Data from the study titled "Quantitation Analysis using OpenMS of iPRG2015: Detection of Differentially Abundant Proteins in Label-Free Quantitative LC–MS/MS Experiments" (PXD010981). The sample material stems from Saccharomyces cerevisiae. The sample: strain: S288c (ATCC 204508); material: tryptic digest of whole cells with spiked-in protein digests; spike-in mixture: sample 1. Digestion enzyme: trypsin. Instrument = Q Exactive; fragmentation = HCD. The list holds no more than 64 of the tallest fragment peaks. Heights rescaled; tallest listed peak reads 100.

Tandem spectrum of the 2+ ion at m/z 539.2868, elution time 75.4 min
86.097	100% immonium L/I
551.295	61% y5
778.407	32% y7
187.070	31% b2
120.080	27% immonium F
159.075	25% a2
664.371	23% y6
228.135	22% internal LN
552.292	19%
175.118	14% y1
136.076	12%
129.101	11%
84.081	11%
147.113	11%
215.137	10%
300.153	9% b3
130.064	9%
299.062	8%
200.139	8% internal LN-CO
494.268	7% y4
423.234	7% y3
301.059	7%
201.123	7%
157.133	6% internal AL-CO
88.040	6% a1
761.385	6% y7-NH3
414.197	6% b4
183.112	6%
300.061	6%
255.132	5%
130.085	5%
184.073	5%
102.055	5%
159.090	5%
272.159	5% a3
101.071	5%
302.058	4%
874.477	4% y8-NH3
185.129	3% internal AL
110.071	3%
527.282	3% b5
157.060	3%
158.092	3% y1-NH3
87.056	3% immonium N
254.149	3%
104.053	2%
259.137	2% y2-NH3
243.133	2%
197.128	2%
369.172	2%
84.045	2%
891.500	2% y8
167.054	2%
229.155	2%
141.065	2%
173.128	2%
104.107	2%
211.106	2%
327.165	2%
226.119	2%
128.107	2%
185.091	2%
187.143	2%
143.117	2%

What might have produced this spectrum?
DALNLGAFTR
Confidence: secure, 99%
Competing matches: none in contention

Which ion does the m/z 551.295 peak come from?
The ion at m/z 551.295 is y5, corresponding to the last 5 residues (GAFTR), charge 1+.